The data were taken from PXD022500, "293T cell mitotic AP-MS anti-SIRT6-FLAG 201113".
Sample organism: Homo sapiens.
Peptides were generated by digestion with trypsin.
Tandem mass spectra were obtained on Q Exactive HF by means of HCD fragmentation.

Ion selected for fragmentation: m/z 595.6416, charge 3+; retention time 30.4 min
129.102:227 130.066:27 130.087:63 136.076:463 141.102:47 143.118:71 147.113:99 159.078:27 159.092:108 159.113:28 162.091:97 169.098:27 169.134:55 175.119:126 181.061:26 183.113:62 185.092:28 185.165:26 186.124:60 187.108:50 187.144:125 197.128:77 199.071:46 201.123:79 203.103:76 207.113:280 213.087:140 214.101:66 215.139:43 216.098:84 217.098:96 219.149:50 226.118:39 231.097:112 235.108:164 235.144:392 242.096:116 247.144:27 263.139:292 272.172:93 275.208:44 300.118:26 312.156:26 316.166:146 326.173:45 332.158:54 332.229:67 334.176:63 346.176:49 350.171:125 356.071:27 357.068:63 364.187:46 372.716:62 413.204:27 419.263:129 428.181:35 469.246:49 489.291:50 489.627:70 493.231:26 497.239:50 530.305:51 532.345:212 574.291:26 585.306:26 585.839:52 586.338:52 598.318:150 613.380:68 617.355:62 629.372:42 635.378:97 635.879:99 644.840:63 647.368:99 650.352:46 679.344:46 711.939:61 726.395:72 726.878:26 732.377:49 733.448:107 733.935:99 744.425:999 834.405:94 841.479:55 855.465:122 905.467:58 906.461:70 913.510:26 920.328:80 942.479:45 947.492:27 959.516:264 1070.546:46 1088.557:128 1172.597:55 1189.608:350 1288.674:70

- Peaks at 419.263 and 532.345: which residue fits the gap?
  Between the peaks lies a gap of 113.082, matching leucine or isoleucine (L/I), for which the residue mass is 113.084.

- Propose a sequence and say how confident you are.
  - FSVYVTESQPDLSGKK: 0.99

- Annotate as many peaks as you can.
  y1 = 147.113 | y2 = 275.208 | y3 = 332.229 | y4 = 419.263 | y5 = 532.345 | y6 = 647.368 | y7 = 744.425 | y7(2+) = 372.716 | y9 = 959.516 | y10 = 1088.557 | y11 = 1189.608 | y12 = 1288.674 | y12(2+) = 644.840 | b2 = 235.108 | b3 = 334.176 | b4 = 497.239 | y1-H2O = 129.102 | y1-NH3 = 130.087 | y8-NH3 = 855.465 | y10-H2O = 1070.546 | b2-H2O = 217.098 | b3-H2O = 316.166 | b6-H2O = 679.344 | a2 = 207.113 | a4 = 469.246 | int. SV-CO = 159.113 | int. SV-H2O = 169.098 | int. VT-H2O = 183.113 | int. PD-CO = 185.092 | int. GK = 186.124 | int. SV = 187.108 | int. VT = 201.123 | int. TE-CO = 203.103 | int. PD = 213.087 | int. SQ = 216.098 | int. QP = 226.118 | int. TE = 231.097 | int. VY-CO = 235.144 | int. VY = 263.139 | int. PDL = 326.173 | int. SVY-H2O = 332.158 | int. YVT-H2O = 346.176 | int. SVY = 350.171 | int. YVT = 364.187 | int. PDLS = 413.204 | int. SQPD = 428.181 | int. YVTE = 493.231 | int. PDLSGK = 598.318 | imm. Y = 136.076

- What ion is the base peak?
  The peak at m/z 744.425 belongs to y7, i.e. the last 7 residues (PDLSGKK), charge 1+.

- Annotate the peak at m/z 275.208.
  The annotation at m/z 275.208 is y2, which stands for the last 2 residues (KK), charge 1+.

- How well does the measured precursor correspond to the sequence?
  Calculated m/z 595.6404 implies an error of +2.1 ppm.